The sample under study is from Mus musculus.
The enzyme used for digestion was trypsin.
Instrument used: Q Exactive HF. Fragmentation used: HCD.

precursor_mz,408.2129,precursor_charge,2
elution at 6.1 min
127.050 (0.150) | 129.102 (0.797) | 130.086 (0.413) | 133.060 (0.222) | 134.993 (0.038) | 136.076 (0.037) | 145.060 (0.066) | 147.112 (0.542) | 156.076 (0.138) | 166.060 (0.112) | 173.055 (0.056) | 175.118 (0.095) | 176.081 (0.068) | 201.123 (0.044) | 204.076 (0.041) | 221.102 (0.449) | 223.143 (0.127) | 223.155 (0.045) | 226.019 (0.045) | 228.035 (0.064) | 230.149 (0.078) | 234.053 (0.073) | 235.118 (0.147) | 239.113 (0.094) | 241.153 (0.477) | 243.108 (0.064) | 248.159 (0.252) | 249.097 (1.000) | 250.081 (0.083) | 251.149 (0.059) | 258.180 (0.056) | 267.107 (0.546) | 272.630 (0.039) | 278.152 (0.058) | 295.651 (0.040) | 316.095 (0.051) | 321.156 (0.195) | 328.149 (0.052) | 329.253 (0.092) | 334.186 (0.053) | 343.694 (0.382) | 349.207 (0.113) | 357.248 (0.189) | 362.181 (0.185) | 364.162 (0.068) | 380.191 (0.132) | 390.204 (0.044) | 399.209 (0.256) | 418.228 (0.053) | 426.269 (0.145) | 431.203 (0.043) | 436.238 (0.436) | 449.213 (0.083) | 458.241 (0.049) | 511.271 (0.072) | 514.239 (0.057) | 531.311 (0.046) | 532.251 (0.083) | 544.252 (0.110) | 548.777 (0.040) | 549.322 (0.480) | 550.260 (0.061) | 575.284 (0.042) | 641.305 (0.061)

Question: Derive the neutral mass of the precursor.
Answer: The expression (m/z − 1.00728) × 2 evaluates to 814.411 Da.

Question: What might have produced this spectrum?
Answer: EHISTTK
Conf.: confident, 99%
Other contenders: none in contention

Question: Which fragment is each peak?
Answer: 249.097 b2-H2O | 129.102 y1-H2O | 267.107 b2 | 147.112 y1 | 549.322 y5 | 436.238 y4 | 130.086 y1-NH3 | 343.694 y6++ | 399.209 precursor-H2O++ | 248.159 y2 | 362.181 b3-H2O | 380.191 b3 | 349.207 y3 | 239.113 a2 | 449.213 b4-H2O | 230.149 y2-H2O | 550.260 b5-H2O | 251.149 int HI | 418.228 y4-H2O | 531.311 y5-H2O | 223.155 int HI-CO | 201.123 int IS

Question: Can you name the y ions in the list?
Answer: y1, y2, y3, y4, y5 and y6.

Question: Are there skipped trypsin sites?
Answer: No.

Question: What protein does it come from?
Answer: Titin (Ttn, A2ASS6), residues 740 to 746.

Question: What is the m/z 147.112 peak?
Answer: The annotation at m/z 147.112 is y1, which stands for the last residue (K), charge 1+.